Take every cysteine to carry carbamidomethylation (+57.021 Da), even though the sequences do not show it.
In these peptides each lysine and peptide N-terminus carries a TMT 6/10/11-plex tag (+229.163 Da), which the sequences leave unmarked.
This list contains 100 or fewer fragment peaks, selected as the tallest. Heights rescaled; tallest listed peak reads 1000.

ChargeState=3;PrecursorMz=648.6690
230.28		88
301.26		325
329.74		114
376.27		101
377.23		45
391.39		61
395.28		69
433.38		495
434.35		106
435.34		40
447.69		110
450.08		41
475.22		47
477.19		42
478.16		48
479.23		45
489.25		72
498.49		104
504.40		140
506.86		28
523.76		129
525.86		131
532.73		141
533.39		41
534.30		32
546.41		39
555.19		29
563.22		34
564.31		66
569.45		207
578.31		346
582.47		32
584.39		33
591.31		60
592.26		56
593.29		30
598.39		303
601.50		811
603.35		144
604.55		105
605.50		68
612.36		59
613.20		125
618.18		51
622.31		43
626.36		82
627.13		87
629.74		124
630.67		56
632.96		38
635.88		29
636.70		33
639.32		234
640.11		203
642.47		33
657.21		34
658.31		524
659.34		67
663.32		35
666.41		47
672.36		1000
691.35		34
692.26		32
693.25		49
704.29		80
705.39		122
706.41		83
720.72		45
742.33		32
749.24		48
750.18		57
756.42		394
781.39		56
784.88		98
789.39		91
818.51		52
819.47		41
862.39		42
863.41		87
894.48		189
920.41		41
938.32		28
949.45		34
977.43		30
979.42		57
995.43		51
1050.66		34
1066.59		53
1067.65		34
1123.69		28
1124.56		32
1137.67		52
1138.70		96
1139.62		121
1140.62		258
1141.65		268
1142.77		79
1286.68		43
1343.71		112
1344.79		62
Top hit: HMDPAITCMGPAGK
Probability: 99%
Runners-up: none
PTMs: only the fixed ones
Calculated mass: 1942.9833 Da
Explained intensity: 53%
Order taken from the database: H1-D3, P4-A5
Fragment ions: {"y1": 376.27, "y2": 433.38, "y3": 504.40, "y4": 601.50, "y4 2+": 301.26, "y5": 658.31, "y5 2+": 329.74, "y6 2+": 395.28, "y7": 949.45, "y8": 1050.66, "y8 2+": 525.86, "y9 2+": 582.47, "y11 2+": 666.41, "b5": 781.39, "b6": 894.48, "b6 2+": 447.69, "b7 2+": 498.49, "b8 2+": 578.31, "b9": 1286.68, "b10": 1343.71, "b10 2+": 672.36, "b12 2+": 756.42, "b13 2+": 784.88, "y4-NH3": 584.39, "b8-H2O 2+": 569.45, "y13 2+ or y6": 789.39, "y2 13C": 434.35, "y5 13C": 659.34, "b10 13C": 1344.79}

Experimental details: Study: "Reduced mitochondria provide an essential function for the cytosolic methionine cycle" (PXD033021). The sample was taken from Paratrimastix pyriformis. The sample: material: cells; tmt channels: differential centrifugation subcellular fractions (LOPIT). For digestion, trypsin was used. Fragmentation by CID; spectra measured on Orbitrap Fusion. Expect fragment mass errors of up to 0.5 m/z.